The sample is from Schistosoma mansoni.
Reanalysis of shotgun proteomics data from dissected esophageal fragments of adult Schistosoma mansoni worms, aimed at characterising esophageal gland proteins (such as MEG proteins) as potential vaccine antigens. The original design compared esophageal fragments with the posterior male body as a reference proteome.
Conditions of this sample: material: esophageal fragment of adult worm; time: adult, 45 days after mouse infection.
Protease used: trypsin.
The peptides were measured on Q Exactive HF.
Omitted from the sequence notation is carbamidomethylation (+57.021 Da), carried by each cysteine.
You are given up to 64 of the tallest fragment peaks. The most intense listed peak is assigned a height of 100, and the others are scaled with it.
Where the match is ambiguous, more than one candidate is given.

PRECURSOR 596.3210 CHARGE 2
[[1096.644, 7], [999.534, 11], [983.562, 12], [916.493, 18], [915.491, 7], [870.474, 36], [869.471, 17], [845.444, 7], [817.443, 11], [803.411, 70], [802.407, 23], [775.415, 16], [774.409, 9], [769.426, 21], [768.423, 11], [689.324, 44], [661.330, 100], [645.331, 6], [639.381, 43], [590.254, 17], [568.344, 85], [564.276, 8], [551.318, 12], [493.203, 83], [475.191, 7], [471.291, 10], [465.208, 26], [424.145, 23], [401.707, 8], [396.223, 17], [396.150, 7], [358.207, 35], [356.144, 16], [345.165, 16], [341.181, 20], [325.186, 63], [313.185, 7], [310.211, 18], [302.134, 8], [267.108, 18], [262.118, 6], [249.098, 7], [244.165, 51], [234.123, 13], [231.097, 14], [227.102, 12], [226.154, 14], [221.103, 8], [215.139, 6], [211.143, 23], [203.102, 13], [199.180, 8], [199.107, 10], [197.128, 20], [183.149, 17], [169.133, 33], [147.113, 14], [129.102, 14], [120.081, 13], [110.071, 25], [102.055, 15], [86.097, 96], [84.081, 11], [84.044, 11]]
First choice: NFILEGVNASK [very likely]
Elemental formula: C53H86N14O17 | Bonds covered: 3 of 10 | Taxon: Schistosoma mansoni | Measured neutral mass: 1190.627 Da | Residues the ladder does not order: N1-F2, L4-S10
Matched peaks: 84.044 [Imm-E-18] | 84.081 [Imm-K-17] | 86.097 [Imm-L/I] | 102.055 [Imm-E] | 120.081 [Imm-F] | 129.102 [y1-18] | 147.113 [y1] | 234.123 [a2] | 262.118 [b2] | 817.443 [y8]